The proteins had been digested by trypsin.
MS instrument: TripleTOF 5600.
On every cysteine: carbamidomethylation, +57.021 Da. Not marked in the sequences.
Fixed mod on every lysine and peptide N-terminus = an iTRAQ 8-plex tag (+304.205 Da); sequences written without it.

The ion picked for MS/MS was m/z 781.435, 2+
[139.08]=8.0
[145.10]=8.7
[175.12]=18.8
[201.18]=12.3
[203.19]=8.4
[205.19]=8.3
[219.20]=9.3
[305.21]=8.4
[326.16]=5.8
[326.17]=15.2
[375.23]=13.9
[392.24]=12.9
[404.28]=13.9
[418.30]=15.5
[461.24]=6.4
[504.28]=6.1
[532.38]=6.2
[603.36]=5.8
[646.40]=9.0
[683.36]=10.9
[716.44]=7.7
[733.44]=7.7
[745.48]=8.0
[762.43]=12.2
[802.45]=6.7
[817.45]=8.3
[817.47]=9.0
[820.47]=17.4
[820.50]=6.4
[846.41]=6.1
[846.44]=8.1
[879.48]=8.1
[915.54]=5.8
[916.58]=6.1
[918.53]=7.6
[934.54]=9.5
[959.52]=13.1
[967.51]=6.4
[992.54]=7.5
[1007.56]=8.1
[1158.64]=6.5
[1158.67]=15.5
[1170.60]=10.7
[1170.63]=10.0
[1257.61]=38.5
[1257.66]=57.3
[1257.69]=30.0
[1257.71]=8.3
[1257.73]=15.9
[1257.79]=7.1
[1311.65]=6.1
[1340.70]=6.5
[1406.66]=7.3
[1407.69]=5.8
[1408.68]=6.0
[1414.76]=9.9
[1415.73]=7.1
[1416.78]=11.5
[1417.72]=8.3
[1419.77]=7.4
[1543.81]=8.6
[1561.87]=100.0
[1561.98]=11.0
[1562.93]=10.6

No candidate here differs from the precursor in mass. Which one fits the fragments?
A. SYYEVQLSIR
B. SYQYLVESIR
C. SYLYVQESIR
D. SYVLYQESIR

B, namely SYQYLVESIR. b and y ions matched to peaks: 6 for A, 12 for B, 6 for C and 6 for D.

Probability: 0.99
Fragment assignments: 175.12 (y1+ +R); 375.23 (y3+ +SI); 504.28 (y4+ +E); 603.36 (y5+ +V); 716.44 (y6+ +L); 879.48 (y7+ +Y); 1007.56 (y8+ +Q); 1170.60 (y9+ +Y); 392.24 (b1+ +S); 683.36 (b3+ +YQ); 846.44 (b4+ +Y); 959.52 (b5+ +L); 1257.61 (b8-NH3+); 305.21 (intact tag)